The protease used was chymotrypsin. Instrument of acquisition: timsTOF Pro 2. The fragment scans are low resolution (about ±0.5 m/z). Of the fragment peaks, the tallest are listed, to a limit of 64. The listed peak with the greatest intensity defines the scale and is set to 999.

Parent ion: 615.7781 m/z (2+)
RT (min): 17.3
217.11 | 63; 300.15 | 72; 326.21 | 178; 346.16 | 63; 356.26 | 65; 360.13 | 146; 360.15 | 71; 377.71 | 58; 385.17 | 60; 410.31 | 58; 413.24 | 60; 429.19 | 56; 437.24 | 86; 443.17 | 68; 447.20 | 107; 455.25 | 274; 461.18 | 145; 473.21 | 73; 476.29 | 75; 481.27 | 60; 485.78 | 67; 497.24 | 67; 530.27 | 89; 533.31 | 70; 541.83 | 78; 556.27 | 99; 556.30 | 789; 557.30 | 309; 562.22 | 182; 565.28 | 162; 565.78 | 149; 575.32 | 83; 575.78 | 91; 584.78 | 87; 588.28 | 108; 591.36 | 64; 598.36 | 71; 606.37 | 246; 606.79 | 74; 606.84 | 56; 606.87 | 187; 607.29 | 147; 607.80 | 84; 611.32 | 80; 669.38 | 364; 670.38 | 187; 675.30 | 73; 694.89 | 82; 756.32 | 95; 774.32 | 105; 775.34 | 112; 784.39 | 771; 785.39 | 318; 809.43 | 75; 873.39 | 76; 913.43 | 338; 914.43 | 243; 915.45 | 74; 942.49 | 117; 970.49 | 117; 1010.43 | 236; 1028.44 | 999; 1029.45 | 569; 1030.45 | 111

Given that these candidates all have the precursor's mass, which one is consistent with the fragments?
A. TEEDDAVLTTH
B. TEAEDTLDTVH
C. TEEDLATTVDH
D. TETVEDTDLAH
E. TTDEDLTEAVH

The answer is E. b and y ions matched in the spectrum: 4 for A, 3 for B, 4 for C, 4 for D and 11 for E.

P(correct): 0.99
Fragment annotation: b3-H2O 300.15; y3 326.21; b4-H2O 429.19; y4-H2O 437.24; b4 447.20; y4 455.25; y5 556.30; y5 iso1 557.30; b5 562.22; y10^2+ 565.28; prec-H2O^2+ 606.87; y6 669.38; y6 iso1 670.38; b6 675.30; y7 784.39; y7 iso1 785.39; y8 913.43; y8 iso1 914.43; y9-H2O 1010.43; y9 1028.44; y9 iso1 1029.45